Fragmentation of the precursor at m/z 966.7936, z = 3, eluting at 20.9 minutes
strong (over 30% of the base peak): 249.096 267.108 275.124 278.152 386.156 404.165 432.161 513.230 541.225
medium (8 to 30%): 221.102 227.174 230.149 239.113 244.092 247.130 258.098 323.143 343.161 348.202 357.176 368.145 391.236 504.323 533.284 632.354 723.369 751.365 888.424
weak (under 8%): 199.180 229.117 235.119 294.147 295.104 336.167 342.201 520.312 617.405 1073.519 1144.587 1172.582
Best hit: HEHHPLHGQVM(ox)DEQTM(ox)VQDILLMK (0.90)
Modifications: oxidation on M11 and oxidation on M16 | Calculated mass: 2897.3623 Da | Explained intensity: 86% | Backbone bonds with an ion: 11 of 23 | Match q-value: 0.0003 | Order not fixed by the main ion series: H1-E2, P5-L6, G8-Q9, M11-D19, M23-K24
Assignments: 199.180 = IL-CO internal; 227.174 = IL internal; 229.117 = DI internal; 235.119 = HP internal; 239.113 = a2; 244.092 = QD internal; 247.130 = HH-CO internal; 249.096 = b2-H2O; 267.108 = b2; 275.124 = HH internal; 278.152 = y2; 323.143 = HGQ internal; 342.201 = DIL internal; 343.161 = VQD internal; 348.202 = HPL internal; 357.176 = QDI internal; 386.156 = b3-H2O; 391.236 = y3; 404.165 = b3; 504.323 = y4; 513.230 = a4; 533.284 = PLHGQ internal; 541.225 = b4; 617.405 = y5; 632.354 = PLHGQV internal; 723.369 = a6; 751.365 = b6; 888.424 = b7; 1073.519 = b9; 1172.582 = b10

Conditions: Digest: trypsin. Ions fragmented via HCD.